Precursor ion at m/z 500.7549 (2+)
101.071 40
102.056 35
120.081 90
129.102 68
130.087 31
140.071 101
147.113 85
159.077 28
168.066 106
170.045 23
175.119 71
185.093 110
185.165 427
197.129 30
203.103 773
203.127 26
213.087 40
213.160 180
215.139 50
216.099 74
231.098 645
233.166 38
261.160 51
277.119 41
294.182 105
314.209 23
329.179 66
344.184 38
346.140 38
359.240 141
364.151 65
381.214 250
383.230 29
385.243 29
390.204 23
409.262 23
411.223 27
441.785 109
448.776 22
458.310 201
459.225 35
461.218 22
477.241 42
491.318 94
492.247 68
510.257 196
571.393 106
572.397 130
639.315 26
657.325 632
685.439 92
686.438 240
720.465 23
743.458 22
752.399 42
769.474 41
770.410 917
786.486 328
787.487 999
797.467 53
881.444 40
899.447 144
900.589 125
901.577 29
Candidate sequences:
* TEIFESFK (prob. 99%)
Modifications: none | Elemental formula: C47H69N9O15 | Precursor error: +3.9 ppm | Bond coverage: 7 of 7 | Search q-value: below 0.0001 | From protein: Hydrolase of the alpha/beta superfamily protein (Celly_1054, F0RES8) | Residues: 22-29
Peak assignments:
- 102.056: imm. E
- 120.081: imm. F
- 129.102: y1-H2O
- 130.087: y1-NH3
- 147.113: y1
- 203.103: a2
- 213.087: b2-H2O
- 231.098: b2
- 233.166: IF-CO internal
- 261.160: IF internal
- 277.119: FE internal
- 294.182: y2
- 344.184: b3
- 346.140: FES-H2O internal
- 364.151: FES internal
- 381.214: y3
- 390.204: EIF internal
- 492.247: y4-H2O
- 510.257: y4
- 639.315: y5-H2O
- 657.325: y5
- 752.399: y6-H2O
- 770.410: y6
- 881.444: y7-H2O
- 899.447: y7
Looks chimeric with: VLTNLVAIR, charge 2, m/z 499.82; its peaks: y1 175.119, b2 213.160, b3 314.209, y3 359.240, y4 458.310, y5 571.393, y6 685.439, y7 786.486

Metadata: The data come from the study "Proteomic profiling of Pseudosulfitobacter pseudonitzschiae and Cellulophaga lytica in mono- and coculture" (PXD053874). Organisms in this study: Cellulophaga lytica and Pseudosulfitobacter pseudonitzschiae. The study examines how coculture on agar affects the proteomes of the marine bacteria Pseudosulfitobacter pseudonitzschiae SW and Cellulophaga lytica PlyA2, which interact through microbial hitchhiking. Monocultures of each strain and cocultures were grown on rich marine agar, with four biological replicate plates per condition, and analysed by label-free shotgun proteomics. The sample: material: cells from agar colonies; medium: RMAR agar (1.2% agar). Digestion protease: trypsin. Run on Orbitrap Exploris 480, fragmented with HCD.